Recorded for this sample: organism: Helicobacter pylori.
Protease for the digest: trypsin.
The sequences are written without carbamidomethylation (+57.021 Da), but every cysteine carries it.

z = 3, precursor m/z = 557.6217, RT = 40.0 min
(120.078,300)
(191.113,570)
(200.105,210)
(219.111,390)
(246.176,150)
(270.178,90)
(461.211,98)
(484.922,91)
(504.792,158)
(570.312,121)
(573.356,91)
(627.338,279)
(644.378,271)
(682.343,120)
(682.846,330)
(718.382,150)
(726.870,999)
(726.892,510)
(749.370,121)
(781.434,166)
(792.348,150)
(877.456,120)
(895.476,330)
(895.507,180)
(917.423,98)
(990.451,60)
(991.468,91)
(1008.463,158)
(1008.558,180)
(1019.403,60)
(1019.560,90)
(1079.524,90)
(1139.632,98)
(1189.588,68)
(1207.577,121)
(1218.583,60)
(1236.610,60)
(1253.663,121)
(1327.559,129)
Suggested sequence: AFAQNMLNHAQVQAK
Certainty: weak, 55%
Lower-ranked matches: AFAQNMLNHVQAQAK (weak, 45%)
Precursor neutral mass: 1669.843 Da
Annotated peaks (best match): F immonium 120.078, int(AQ) 200.105, b2 219.111, y13(3+) 484.922, y9(2+) 504.792, y10(2+) 570.312, y6-NH3 627.338, y6 644.378, y12-NH3(2+) 682.846, y13(2+) 726.870, y7 781.434, y8 895.476, y9 1008.558, y11-NH3 1236.610, y11 1253.663